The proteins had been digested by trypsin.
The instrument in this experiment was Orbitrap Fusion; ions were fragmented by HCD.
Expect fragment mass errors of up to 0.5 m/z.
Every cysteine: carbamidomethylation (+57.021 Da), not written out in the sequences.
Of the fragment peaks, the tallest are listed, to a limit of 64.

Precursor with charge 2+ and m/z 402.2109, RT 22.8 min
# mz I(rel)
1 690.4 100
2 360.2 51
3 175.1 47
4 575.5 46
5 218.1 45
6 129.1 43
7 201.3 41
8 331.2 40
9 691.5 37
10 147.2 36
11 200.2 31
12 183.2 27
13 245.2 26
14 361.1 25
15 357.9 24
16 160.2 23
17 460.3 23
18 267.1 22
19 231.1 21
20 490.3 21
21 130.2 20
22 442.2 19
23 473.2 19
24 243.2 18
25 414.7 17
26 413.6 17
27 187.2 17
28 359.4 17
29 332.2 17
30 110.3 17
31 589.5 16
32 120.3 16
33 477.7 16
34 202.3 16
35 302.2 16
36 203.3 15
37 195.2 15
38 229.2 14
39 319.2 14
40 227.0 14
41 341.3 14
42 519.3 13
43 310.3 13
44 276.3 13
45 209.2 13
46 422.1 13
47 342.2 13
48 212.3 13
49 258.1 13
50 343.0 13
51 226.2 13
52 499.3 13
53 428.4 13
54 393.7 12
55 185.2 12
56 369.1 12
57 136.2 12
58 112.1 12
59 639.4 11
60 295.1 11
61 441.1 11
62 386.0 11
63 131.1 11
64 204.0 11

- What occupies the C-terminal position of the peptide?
  Lysine, K.

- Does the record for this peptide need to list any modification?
  No, there is none to report.

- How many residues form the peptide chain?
  Peptide length = 7 residues.

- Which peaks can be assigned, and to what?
  147.2 [y1 +K], 218.1 [y2 +A], 331.2 [y3 +L], 460.3 [y4 +E], 575.5 [y5 +D], 690.4 [y6 +D], 229.2 [b2 +ID], 473.2 [b4 +DE], 129.1 [y1-H2O], 200.2 [y2-H2O], 201.3 [a2], 691.5 [y6 isotope]

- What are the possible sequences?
  IDDELAK
P(correct): 99%

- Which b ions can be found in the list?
  b2 and b4.